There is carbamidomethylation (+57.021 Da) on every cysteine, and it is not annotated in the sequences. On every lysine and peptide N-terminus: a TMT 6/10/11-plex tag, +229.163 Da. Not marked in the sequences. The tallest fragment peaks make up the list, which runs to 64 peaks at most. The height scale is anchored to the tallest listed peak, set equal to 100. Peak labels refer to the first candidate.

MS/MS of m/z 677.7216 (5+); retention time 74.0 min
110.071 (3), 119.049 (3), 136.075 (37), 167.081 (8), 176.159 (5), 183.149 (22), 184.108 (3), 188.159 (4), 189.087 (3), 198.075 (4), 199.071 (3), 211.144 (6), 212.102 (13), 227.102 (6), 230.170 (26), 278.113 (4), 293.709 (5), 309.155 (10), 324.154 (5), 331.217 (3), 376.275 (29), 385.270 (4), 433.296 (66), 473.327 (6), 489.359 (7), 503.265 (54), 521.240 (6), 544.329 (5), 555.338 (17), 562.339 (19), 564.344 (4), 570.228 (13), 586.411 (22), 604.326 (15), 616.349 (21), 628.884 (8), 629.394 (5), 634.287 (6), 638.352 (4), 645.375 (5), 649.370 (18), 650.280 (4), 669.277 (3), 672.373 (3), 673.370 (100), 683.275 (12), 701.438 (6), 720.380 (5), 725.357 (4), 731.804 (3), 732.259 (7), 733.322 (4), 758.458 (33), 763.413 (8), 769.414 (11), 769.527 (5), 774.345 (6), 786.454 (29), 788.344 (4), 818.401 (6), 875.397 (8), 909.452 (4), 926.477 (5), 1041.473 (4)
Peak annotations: 376.275 = y1 +K, 433.296 = y2 +G, 562.339 = y3 +E, 649.370 = y4 +S, 763.413 = y5 +N, 926.477 = y6 +Y, 331.217 = b1 +T, 503.265 = b3 +GD, 616.349 = b4 +L, 673.370 = b5 +G, 786.454 = b6 +I, 544.329 = y3-18, 909.452 = y6-17, 645.375 = a5, 758.458 = a6, 183.149 = IP-28 internal, 184.108 = PN-28 internal, 211.144 = IP internal, 212.102 = PN internal, 227.102 = PE internal, 278.113 = YN internal, 309.155 = PPN internal, 324.154 = PEP internal, 650.280 = PPNPED internal, 136.075 = imm(Y), 230.170 = whole tag
Candidate peptides: {"TGDLGIPPNPEDRS[Phospho]PS[Phospho]PEPIYNSEGK": 0.90}
Modified residues: phosphorylation on S14 and phosphorylation on S16 | Theoretical neutral mass: 3383.5729 Da | Backbone bonds with an ion: 11 of 25 | Protein: Splicing factor 1 (SF1, Q15637) | Precursor neutral mass: 3383.572 Da

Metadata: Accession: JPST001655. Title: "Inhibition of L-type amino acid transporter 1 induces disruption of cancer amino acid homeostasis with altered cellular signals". The analysed material came from Homo sapiens. Sample details: material: biliary tract cancer cells; strain: KKU-213; time: 30 min; extract: Fe(III)-IMAC phosphopeptide enrichment. The proteins were cleaved with trypsin. Instrument = Q Exactive.